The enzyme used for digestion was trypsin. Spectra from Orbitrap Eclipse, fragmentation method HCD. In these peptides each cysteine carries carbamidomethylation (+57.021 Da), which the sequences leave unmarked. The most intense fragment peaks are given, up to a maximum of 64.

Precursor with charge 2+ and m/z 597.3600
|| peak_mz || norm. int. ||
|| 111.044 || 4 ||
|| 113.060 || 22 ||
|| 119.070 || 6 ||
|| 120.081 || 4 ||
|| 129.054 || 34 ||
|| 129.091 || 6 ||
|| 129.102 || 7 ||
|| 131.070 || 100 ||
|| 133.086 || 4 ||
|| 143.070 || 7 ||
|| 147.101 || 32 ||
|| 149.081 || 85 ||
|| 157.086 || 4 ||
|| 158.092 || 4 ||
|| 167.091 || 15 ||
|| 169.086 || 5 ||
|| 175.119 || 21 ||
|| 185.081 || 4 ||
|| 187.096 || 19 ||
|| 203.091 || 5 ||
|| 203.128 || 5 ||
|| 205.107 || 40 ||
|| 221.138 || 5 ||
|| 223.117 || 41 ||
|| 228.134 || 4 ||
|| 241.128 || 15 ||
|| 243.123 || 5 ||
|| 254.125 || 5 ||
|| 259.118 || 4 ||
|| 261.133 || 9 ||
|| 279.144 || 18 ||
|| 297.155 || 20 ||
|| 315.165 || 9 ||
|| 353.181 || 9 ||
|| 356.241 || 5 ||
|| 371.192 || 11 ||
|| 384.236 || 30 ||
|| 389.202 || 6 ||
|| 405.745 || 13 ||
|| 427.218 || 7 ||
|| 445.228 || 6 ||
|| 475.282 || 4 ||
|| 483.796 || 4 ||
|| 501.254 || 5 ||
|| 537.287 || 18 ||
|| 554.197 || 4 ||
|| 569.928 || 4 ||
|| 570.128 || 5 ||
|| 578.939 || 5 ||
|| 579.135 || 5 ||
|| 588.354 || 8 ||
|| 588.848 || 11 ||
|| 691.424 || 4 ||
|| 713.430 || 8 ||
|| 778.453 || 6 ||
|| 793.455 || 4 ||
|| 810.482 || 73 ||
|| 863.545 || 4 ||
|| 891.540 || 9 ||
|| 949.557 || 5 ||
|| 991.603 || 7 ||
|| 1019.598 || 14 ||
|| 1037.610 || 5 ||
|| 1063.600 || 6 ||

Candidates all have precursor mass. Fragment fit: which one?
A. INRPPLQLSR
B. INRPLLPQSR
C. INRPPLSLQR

Answer: C (INRPPLSLQR).

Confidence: very strong
Identified fragments: [(158.09, "y1-NH3+"), (175.12, "y1+"), (228.13, "b2+"), (356.24, "a3+"), (384.24, "b3+"), (405.75, "y7++"), (475.28, "y8-NH3++"), (483.80, "y8++"), (588.35, "parent-H2O++"), (588.85, "parent-NH3++"), (691.42, "b6+"), (713.43, "y6+"), (778.45, "b7+"), (793.46, "y7-NH3+"), (810.48, "y7+"), (863.55, "a8+"), (891.54, "b8+"), (949.56, "y8-NH3+"), (991.60, "a9+"), (1019.60, "b9+"), (1063.60, "y9-NH3+")]